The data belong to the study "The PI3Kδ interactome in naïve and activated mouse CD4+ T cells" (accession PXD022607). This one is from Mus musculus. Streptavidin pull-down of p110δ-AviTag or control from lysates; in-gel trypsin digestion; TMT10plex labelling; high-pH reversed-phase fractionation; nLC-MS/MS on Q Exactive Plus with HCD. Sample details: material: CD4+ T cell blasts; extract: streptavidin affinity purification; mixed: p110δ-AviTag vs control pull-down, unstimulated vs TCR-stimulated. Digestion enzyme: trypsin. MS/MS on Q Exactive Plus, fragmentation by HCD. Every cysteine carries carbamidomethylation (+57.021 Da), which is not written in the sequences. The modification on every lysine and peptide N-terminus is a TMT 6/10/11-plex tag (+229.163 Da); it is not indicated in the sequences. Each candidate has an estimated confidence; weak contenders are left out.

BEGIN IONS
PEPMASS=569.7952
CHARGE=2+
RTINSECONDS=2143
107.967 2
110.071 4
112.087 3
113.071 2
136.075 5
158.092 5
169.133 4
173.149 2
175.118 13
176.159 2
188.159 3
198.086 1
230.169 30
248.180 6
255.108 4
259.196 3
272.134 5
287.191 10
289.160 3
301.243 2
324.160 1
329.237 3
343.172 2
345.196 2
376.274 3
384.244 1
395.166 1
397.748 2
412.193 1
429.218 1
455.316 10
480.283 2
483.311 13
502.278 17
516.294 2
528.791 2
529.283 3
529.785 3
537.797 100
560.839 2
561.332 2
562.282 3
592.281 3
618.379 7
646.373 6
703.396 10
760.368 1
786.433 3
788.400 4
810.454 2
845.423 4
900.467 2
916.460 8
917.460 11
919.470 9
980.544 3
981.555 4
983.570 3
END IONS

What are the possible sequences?
- GPVYGM[Oxidation]NR, confident

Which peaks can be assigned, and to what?
y1 = 175.118 | y2 = 289.160 | b1 = 287.191 | b2 = 384.244 | b3 = 483.311 | b4 = 646.373 | b5 = 703.396 | y1-NH3 = 158.092 | y2-NH3 = 272.134 | y4-CH4SO = 429.218 | y5-CH4SO = 592.281 | y7-CH4SO = 788.400 | b6-CH4SO = 786.433 | a1 = 259.196 | a3 = 455.316 | a4 = 618.379 | precursor-CH4SO²⁺ = 537.797 | imm R-NH3 = 112.087 | imm Y = 136.075 | tag ion = 230.169

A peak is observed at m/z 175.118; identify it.
mz=175.118; ion=y1; description=the last residue (R), charge 1+

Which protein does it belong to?
E3 SUMO-protein ligase RanBP2 (Ranbp2, Q9ERU9), residues 900 to 907.

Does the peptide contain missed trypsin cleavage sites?
No.